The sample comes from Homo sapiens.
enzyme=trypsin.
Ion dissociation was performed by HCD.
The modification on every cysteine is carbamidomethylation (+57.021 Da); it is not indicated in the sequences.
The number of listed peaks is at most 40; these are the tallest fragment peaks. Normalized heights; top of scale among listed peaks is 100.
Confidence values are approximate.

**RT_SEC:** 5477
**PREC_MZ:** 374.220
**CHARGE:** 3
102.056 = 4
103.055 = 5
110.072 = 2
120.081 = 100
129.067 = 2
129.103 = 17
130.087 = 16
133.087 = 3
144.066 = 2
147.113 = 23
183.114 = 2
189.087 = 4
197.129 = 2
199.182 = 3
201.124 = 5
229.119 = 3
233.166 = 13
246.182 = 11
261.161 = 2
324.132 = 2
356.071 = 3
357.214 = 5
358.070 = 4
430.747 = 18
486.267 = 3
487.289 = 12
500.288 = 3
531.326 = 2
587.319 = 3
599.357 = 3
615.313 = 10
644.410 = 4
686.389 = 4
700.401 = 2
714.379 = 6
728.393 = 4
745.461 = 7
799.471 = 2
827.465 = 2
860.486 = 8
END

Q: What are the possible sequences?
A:
  FLDTLREVK (0.99)

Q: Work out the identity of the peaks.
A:
102.056  imm E
120.081  imm F
129.103  y1-H2O
130.087  y1-NH3
147.113  y1
201.124  int LD-CO
229.119  int LD
233.166  a2
246.182  y2
261.161  b2
357.214  y3-H2O
430.747  y7^2+
486.267  int DTLR
487.289  y8^2+
500.288  int TLRE
531.326  y4
644.410  y5
745.461  y6
860.486  y7

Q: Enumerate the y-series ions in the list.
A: y1, y2, y4, y5, y6, y7 and y8.

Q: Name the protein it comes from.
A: Transformation/transcription domain-associated protein (TRRAP, Q9Y4A5), residues 2598 to 2606.